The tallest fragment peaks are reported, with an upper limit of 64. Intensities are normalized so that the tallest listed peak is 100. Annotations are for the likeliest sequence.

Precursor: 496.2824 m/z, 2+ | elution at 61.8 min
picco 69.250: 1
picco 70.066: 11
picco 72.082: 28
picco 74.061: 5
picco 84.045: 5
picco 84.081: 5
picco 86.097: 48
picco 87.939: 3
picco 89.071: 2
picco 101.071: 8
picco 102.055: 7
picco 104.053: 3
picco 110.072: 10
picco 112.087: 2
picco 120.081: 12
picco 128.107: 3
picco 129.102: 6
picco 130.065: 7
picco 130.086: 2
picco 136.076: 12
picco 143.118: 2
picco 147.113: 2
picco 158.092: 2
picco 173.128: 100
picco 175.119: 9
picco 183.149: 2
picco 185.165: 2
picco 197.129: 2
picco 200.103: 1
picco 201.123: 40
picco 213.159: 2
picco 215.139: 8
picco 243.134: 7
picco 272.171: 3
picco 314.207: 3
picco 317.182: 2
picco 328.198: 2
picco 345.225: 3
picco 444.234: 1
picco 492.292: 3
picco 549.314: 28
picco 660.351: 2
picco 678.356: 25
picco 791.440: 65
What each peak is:
- 175.119: y1
- 345.225: y3
- 492.292: y4
- 549.314: y5
- 678.356: y6
- 791.440: y7
- 201.123: b2
- 314.207: b3
- 158.092: y1-NH3
- 328.198: y3-NH3
- 660.351: y6-H2O
- 74.061: a1
- 173.128: a2
- 185.165: internal VL-CO
- 213.159: internal VL
- 215.139: internal LE-CO
- 243.134: internal LE
- 72.082: imm. V
- 84.045: imm. E-H2O
- 86.097: imm. L/I
- 102.055: imm. E
- 112.087: imm. R-NH3
- 120.081: imm. F
First choice: TVLEGFGLR
Certainty: very high
PTMs: none | Theoretical neutral mass: 990.5498 Da | Error: +0.4 ppm | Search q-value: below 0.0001 | Source protein: ferredoxin--NADP(+) reductase (Pden_0658, A1AZS6) | Residues: 249-257

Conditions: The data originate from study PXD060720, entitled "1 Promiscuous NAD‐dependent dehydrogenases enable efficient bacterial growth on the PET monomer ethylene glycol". Organism of origin: Paracoccus denitrificans SD1. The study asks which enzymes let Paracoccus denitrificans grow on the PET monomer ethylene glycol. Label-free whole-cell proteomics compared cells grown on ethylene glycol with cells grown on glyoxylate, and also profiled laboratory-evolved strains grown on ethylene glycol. Sample conditions: material: cells. Digestion was done with trypsin. Setup: Orbitrap Exploris 480, HCD.